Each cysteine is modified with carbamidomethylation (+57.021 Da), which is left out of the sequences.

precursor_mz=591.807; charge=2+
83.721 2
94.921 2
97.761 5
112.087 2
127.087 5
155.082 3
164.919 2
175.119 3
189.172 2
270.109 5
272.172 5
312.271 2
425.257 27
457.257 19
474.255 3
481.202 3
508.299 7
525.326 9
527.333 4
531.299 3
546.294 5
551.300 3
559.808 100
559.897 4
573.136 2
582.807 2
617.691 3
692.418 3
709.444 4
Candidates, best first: {"GPDGM(+15.99)ALPRPR": "confident, 99%"}
Modifications: oxidation on M5
Elemental formula: C49H83N17O15S
Calculated monoisotopic mass: 1181.5975 Da
Bonds covered: 6 of 10
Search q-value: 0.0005
Protein match: Major vault protein (MVP, Q14764)
Location: 613-623
Taxon: Homo sapiens
Observed mass: 1181.599 Da
Order not shown by the fragments: G1-P2, G4-M5, A6-L7, P8-R9
Fragment ions: 175.119: y1; 272.172: y2; 525.326: y4; 709.444: y6; 457.257: y8^2; 155.082: b2; 270.109: b3; 508.299: y4-17; 692.418: y6-17; 425.257: y8-64^2; 481.202: b6-64; 127.087: a2; 559.808: parent-64^2; 582.807: parent-18^2; 112.087: imm(R-17)

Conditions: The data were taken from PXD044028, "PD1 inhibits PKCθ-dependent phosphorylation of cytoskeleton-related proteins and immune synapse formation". The specimen is from Homo sapiens. The study asks which intracellular pathways PD1 engagement targets in primary human T cells, using phosphoproteomics and PKCθ co-immunoprecipitation. These runs are PKCθ immunoprecipitates from CD4 T cells triggered with TCR-stimulatory beads carrying PDL1 (PD1 triggering) or a control protein (TACI). Recorded for this sample: material: primary CD4 T cells; extract: anti-PKCθ immunoprecipitation. Digestion was done with trypsin.